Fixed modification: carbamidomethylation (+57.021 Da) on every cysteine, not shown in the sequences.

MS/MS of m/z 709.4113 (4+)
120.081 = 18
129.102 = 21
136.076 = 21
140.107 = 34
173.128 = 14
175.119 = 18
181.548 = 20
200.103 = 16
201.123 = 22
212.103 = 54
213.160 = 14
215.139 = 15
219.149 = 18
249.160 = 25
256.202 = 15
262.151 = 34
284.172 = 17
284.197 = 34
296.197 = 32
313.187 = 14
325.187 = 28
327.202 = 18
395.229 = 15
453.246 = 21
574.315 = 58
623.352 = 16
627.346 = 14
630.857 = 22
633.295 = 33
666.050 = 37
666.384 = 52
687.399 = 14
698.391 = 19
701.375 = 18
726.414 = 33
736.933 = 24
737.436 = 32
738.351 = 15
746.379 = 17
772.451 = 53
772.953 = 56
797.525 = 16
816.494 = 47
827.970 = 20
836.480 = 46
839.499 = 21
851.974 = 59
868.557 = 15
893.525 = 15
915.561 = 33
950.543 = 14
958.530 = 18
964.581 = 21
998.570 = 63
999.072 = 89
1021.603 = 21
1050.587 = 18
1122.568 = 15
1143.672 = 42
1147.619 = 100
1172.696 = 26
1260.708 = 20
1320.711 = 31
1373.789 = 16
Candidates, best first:
1) VTIAQGGVLPNIQAVLLPK(prop)KTESHHK (toss-up, 60%)
2) VTIAQGGVLPNIQAVLLPKK(prop)TESHHK (long shot, 30%)
Positional isomers that this scan does not fully resolve.
Measured neutral mass: 2833.616 Da
Fragment matches under the best match: y9 1147.619 | y17(2+) isotope 999.072 | y17(2+) 998.570 | y9(2+) 574.315 | y13(2+) isotope 772.953 | y13(2+) 772.451 | y17(3+) isotope 666.384 | y14(2+) 836.480 | y17(3+) 666.050 | internal AVL 284.197 | b8 726.414 | y12(2+) isotope 737.436 | b3-H2O 296.197 | internal LPN 325.187 | y12(2+) 736.933 | b2 201.123 | y10(2+) 630.857 | b9 839.499 | internal PNIQ 453.246 | y1-H2O 129.102 | y14-NH3(2+) 827.970 | y10 1260.708 | b11 1050.587 | internal GGVL 327.202 | y2 284.172 | internal PNIQAV 623.352 | y11 1373.789 | y6 738.351 | y11(2+) 687.399 | internal IAQ 313.187 | a2 173.128 | b7 627.346

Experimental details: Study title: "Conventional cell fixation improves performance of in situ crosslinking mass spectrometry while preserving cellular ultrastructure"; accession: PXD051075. Species listed for the study: Escherichia coli and Homo sapiens. Experimental condition: strain: A549; material: cells; treatment: 4% formaldehyde fixation; dose: 1 mM labeling reagent; time: 30 min labeling; medium: Ham's F-12K with 10% FBS. Cleaved with trypsin. Run on Orbitrap Eclipse, fragmented with HCD.